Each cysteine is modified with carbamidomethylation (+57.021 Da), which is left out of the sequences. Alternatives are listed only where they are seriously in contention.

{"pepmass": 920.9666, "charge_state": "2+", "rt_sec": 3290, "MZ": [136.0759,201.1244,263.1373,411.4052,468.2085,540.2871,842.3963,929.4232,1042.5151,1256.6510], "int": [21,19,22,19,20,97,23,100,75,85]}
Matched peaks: y6 at 540.2871; y9 +ACA at 842.3963; y10 +S at 929.4232; y11 +I at 1042.5151; y13 +TI at 1256.6510; b4-H2O at 468.2085; VT internal at 201.1244
Assignment: EIQDVTIISACAPPGGGR (probable, 90%)
Modifications: only the fixed ones
Explained intensity: 87%
Backbone bonds with an ion: 5 of 17
From protein: Dynein axonemal heavy chain 6 (DNAH6, Q9C0G6)
Protein positions: 2202-2219
Observed mass: 1839.919 Da

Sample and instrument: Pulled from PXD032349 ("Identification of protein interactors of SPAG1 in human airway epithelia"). The sample analysed here came from Homo sapiens. Enzyme: trypsin. Spectra from Q Exactive HF, fragmentation method HCD.